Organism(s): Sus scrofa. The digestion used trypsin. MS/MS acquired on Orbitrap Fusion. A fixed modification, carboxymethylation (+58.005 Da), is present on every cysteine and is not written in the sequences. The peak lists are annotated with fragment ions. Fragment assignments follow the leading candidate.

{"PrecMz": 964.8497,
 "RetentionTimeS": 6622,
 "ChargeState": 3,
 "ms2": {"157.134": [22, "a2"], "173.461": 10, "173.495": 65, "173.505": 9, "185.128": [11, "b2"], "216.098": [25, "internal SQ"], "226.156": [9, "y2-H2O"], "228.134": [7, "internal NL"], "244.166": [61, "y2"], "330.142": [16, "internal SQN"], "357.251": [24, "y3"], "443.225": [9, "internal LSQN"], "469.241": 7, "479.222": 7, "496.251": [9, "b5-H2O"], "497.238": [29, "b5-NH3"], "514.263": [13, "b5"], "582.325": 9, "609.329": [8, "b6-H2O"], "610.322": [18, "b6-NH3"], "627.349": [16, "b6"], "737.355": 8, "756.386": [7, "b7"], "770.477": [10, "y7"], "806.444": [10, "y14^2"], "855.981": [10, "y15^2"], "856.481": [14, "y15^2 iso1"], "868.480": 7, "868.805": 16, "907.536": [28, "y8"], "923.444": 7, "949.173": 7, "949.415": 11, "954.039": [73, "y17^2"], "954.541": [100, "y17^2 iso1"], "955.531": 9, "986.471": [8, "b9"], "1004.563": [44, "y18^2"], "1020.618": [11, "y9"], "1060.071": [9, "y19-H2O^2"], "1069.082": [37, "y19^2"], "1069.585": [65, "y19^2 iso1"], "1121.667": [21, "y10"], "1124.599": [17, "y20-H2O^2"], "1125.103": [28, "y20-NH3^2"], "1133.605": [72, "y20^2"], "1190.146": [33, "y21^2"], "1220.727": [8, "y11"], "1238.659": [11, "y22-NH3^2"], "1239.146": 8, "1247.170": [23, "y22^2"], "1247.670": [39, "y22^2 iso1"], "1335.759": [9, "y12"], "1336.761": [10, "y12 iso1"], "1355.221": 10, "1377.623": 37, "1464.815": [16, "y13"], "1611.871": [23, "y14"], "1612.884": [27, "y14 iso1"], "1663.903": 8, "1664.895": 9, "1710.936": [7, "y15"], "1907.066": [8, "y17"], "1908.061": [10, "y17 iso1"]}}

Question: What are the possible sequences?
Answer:
1. ALSQNLEETPVVFEDVTLHQATILPK (confident)

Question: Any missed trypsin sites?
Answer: No site was missed.

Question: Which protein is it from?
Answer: Fatty acid synthase (A0A4X1U8L3), residues 930 to 955 (other genes whose proteins hold it: 8).

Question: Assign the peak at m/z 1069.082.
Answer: The signal at m/z 1069.082 is annotated y19^2: the last 19 residues (ETPVVFEDVTLHQATILPK), charge 2+.

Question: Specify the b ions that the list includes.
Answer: b2, b5, b6, b7 and b9.